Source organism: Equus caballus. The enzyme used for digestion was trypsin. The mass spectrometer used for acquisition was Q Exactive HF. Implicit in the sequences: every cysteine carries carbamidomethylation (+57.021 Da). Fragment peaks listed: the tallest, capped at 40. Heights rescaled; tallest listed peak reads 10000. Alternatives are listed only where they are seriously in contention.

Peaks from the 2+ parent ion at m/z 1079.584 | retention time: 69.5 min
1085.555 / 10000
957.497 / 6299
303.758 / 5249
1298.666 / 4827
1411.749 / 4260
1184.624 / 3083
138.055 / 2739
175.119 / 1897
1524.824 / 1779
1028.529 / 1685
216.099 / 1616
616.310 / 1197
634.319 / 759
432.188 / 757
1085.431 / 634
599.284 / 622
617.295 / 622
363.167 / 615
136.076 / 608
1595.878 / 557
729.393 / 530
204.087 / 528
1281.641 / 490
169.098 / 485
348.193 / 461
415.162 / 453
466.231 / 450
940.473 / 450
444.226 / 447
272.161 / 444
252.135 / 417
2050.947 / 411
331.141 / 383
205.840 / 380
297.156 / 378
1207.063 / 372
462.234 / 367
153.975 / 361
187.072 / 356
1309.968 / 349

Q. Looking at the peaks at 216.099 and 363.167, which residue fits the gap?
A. For a gap of 147.068, the match is phenylalanine (F), with residue mass 147.068.

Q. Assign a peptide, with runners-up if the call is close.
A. TNFSLAILNVGAPAAGMNAAVR, 0.99

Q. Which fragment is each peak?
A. 175.119 = y1, 957.497 = y10, 1028.529 = y11, 1085.555 = y12, 1184.624 = y13, 1298.666 = y14, 1411.749 = y15, 1524.824 = y16, 1595.878 = y17, 216.099 = b2, 363.167 = b3, 634.319 = b6, 940.473 = y10-NH3, 1281.641 = y14-NH3, 432.188 = b4-H2O, 616.310 = b6-H2O, 617.295 = b6-NH3, 729.393 = b7-H2O, 169.098 = AP internal, 272.161 = SLA internal, 297.156 = GAPA internal, 348.193 = FSL internal, 462.234 = NFSL internal